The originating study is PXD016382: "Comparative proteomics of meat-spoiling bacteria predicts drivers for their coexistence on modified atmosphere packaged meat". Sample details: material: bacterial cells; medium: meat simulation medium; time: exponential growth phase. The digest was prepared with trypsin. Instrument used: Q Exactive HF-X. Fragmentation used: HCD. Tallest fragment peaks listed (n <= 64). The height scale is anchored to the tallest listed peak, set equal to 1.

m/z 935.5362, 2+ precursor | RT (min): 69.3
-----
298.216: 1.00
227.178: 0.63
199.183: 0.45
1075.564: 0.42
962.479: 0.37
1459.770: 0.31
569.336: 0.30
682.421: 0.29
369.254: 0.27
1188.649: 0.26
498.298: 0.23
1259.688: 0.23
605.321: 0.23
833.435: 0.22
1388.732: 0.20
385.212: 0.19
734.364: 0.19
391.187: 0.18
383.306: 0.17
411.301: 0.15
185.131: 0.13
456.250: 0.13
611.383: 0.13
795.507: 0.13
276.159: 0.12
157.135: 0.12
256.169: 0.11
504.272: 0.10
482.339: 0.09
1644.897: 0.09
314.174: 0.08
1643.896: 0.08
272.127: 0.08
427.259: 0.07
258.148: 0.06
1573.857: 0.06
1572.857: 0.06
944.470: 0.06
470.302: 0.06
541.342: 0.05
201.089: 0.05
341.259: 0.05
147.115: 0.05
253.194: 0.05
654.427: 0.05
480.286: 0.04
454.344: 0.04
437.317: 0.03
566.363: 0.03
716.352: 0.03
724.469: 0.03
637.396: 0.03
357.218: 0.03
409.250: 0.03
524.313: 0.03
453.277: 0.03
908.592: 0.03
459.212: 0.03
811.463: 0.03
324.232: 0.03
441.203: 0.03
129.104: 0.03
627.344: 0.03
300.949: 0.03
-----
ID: LIAIAEALLEVETLDEK 0.99
Mods: none | Theoretical neutral mass: 1869.0347 Da | Backbone bonds with an ion: 15 of 16 | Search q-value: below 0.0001 | Order not shown by the fragments: none
Assignments:
y1 147.115
y2 276.159
y3 391.187
y4 504.272
y5 605.321
y6 734.364
y7 833.435
y8 962.479
y9 1075.564
y10 1188.649
y11 1259.688
y12 1388.732
y13 1459.770
y14 1572.857
y15 1643.896
b2 227.178
b3 298.216
b4 411.301
b5 482.339
b6 611.383
b7 682.421
b8 795.507
b9 908.592
y1-H2O 129.104
y2-H2O 258.148
y6-H2O 716.352
y8-H2O 944.470
a2 199.183
a4 383.306
a5 454.344
a7 654.427
int. IA-CO 157.135
int. IA 185.131
int. AE 201.089
int. AIA 256.169
int. AEA 272.127
int. IAE 314.174
int. IAIA 369.254
int. AIAE 385.212
int. EALL 427.259
int. EVET 459.212
y14 iso1 1573.857
y15 iso1 1644.897